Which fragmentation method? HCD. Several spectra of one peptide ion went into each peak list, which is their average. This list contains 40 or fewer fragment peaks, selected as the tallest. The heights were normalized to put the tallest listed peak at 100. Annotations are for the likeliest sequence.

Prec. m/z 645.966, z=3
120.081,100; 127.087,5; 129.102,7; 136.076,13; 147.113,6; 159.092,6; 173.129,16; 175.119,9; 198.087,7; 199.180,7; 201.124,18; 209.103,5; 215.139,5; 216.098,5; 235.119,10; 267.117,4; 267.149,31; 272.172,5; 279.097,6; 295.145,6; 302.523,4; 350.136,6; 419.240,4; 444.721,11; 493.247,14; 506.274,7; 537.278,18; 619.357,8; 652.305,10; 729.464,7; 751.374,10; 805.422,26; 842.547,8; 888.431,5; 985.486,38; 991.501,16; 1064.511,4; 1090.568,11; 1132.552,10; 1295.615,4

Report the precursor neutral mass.
Multiplying (m/z − 1.00728) by 3 gives a neutral mass of 1934.876 Da.

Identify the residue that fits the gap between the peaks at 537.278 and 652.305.
The residue matching the gap of 115.027 is aspartate (D), residue mass 115.027.

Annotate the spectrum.
120.081: imm F; 136.076: imm Y; 175.119: y1; 198.087: int(GSA-H2O); 216.098: int(GSA); 235.119: int(PH); 267.149: a2; 295.145: b2; 444.721: y8++; 493.247: y9++; 537.278: y5; 652.305: y6; 751.374: y7; 888.431: y8; 985.486: y9; 1132.552: y10; 1295.615: y11

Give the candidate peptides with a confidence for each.
FFGSAMYFPHVDGGFTR
Conf.: confident

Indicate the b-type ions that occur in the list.
b2.

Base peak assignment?
The signal at m/z 120.081 is annotated imm F: the immonium ion of phenylalanine.